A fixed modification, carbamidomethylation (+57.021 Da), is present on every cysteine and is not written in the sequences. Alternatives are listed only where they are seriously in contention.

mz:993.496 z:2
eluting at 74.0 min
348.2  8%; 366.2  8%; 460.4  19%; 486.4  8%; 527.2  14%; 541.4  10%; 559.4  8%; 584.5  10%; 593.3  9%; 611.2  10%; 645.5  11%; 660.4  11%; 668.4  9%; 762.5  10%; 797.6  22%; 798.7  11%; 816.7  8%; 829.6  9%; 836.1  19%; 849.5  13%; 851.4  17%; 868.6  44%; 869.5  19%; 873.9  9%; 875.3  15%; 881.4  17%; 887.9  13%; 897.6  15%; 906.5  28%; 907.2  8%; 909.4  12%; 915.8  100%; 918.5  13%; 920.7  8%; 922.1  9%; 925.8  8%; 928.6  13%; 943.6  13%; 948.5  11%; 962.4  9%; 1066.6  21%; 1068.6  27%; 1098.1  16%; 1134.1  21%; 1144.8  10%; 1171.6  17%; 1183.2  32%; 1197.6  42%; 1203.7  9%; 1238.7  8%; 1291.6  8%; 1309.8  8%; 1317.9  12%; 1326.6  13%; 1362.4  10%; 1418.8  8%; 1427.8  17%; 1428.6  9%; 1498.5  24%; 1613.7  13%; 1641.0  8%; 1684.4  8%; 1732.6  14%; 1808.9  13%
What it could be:
1) GVPYAATEESIAEFFAGVK - 99%
PTMs: none
Calculated monoisotopic mass: 1984.9782 Da
Bond coverage: 10 of 18
Protein: Heterogeneous nuclear ribonucleoprotein H/F (TCDM_07178, V5BF44)
Position in protein: 321-339
Fragment annotation: 915.8 = y17^2 | 868.6 = y8 | 1197.6 = y11 | 1068.6 = y10 | 1498.5 = y14 | 797.6 = y7 | 460.4 = a5 | 869.5 = y8+i | 1427.8 = y13 | 1171.6 = b12-H2O | 851.4 = y8-NH3 | 1732.6 = y16 | 1326.6 = y12 | 918.5 = b9 | 798.7 = y7+i | 660.4 = b7 | 541.4 = b6-H2O | 1428.6 = y13+i | 668.4 = y6 | 559.4 = b6 | 1309.8 = y12-NH3

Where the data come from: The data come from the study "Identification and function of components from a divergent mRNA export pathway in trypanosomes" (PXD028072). Source organism: Trypanosoma cruzi Dm28c. Affinity-purified proteins were run into 4–12% NuPAGE gel, silver-stained, excised and digested in-gel with trypsin; peptides were analysed by nano LC-MS/MS on C18 with an Orbitrap (data-dependent CID). Conditions of this sample: strain: Dm28c; genotype: wild type. Digest: trypsin. Data were collected on LTQ Orbitrap XL ETD. Fragments were measured at unit resolution, so match them within 0.5 m/z.